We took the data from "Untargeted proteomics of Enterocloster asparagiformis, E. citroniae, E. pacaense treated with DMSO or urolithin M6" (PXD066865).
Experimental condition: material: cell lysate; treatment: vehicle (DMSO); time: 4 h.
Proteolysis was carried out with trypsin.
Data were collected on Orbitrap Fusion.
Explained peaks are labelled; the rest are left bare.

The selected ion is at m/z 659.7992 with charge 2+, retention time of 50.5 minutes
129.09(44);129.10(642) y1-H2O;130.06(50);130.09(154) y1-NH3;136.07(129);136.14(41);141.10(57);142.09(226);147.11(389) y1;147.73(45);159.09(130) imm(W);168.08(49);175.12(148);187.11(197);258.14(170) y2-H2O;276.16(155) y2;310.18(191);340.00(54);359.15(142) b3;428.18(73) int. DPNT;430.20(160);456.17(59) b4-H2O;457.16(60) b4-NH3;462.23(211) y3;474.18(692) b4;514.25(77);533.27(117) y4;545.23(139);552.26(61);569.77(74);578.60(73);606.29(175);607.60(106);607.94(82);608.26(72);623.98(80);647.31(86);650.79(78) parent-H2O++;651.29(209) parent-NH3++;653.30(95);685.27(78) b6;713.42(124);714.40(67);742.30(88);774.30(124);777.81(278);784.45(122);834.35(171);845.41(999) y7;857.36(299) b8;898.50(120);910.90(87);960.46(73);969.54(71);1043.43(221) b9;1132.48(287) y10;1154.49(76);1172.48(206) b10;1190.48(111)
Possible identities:
  K[Carboxymethyl]GDDPNTAWEK | 75%
Neutral mass: 1317.584 Da